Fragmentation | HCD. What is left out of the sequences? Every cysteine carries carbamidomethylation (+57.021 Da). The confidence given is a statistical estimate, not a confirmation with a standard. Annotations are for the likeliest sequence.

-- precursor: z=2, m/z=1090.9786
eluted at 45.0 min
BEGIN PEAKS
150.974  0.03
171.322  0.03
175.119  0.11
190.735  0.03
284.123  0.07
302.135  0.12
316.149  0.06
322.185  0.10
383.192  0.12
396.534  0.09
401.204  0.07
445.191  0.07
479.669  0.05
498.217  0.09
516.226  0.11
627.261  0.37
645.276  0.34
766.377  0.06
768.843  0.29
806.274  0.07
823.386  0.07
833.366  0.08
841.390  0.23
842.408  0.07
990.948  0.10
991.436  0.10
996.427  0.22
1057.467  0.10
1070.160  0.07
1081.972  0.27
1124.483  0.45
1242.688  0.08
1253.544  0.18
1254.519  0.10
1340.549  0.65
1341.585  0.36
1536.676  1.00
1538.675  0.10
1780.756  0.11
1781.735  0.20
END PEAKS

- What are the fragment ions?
  y1 = 175.119, y2 = 322.185, y6 = 766.377, y8 = 996.427, y10 = 1124.483, y11 = 1253.544, y11^2+ = 627.261, y12 = 1340.549, y14 = 1536.676, y14^2+ = 768.843, y15^2+ = 833.366, y16 = 1780.756, y18^2+ = 990.948, b3 = 302.135, b4 = 401.204, b5 = 516.226, b6 = 645.276, b8 = 841.390, b10 = 1057.467, b3-H2O = 284.123, b4-H2O = 383.192, b5-H2O = 498.217, b8-H2O = 823.386, prec-H2O^2+ = 1081.972, internal TVD = 316.149, internal ETVD = 445.191

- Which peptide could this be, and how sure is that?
  AETVDEPVSEGADDSLDEFR (confidence 0.99)

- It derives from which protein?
  Uncharacterized protein C19orf44 (C19orf44, Q9H6X5), residues 342 to 361.